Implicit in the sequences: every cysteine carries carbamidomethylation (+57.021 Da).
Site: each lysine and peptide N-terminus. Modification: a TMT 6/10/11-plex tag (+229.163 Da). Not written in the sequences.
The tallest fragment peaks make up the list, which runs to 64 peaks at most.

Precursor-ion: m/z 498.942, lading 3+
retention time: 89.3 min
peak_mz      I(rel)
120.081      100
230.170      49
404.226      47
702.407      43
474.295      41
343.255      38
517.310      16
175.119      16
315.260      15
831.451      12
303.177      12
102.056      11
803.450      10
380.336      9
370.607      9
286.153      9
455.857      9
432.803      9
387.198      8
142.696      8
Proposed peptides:
1) IMLDEFITQR - 99%
Modified residues: only the fixed ones
Share of listed intensity explained: 91%
Cleavages seen: 8 of 9
Protein: Alcohol dehydrogenase 8b isoform X1 (adh8b, A0AC58H0Q9)
Protein's organism: Danio rerio
Observed mass: 1493.804 Da
Order taken from the database: L3-D4
Assignments:
  102.056 imm. E
  120.081 imm. F
  175.119 y1
  230.170 cleaved tag
  286.153 y2-17
  303.177 y2
  315.260 a1
  343.255 b1
  387.198 y3-17
  404.226 y3
  474.295 b2
  517.310 y4
  702.407 b4
  803.450 a5
  831.451 b5

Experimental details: The sample was prepared from Danio rerio. Experimental condition: material: liver; time: 21 days exposure. For digestion, trypsin was used. Run on Q Exactive.